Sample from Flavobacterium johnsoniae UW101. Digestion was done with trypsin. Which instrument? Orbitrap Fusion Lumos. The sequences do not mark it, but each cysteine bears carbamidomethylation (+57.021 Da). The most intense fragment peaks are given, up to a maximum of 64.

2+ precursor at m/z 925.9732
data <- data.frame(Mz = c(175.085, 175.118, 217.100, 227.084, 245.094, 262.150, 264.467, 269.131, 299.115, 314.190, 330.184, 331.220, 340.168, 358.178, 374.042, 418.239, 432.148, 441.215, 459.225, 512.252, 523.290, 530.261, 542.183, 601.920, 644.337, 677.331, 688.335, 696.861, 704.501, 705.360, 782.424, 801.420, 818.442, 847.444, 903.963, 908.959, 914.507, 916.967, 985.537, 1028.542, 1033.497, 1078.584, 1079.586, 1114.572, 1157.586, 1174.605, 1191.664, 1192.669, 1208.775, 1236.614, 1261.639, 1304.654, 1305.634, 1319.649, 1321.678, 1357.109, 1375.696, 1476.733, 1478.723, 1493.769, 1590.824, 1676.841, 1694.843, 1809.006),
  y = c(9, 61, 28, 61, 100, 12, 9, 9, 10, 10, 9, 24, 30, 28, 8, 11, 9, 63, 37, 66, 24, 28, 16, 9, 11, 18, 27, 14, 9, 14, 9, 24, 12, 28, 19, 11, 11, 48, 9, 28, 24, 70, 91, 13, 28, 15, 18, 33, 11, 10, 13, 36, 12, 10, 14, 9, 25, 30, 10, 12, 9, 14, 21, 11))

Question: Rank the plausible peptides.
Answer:
1) (+26)-MSITAFENLISSAERR [90%]

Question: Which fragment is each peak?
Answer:
175.118,y1
217.100,a2
227.084,b2-18
245.094,b2
314.190,y2-17
330.184,a3
331.220,y2
340.168,b3-18
358.178,b3
441.215,b4-18
459.225,b4
512.252,b5-18
523.290,y9^2
530.261,b5
677.331,b6
688.335,y6-17
696.861,y12^2
705.360,y6
801.420,y7-17
818.442,y7
847.444,y15^2
914.507,y8-17
916.967,p-18^2
1028.542,y9-17
1033.497,b9
1157.586,y10-17
1174.605,y10
1304.654,y11-17
1321.678,y11
1375.696,y12-17
1476.733,y13-17
1493.769,y13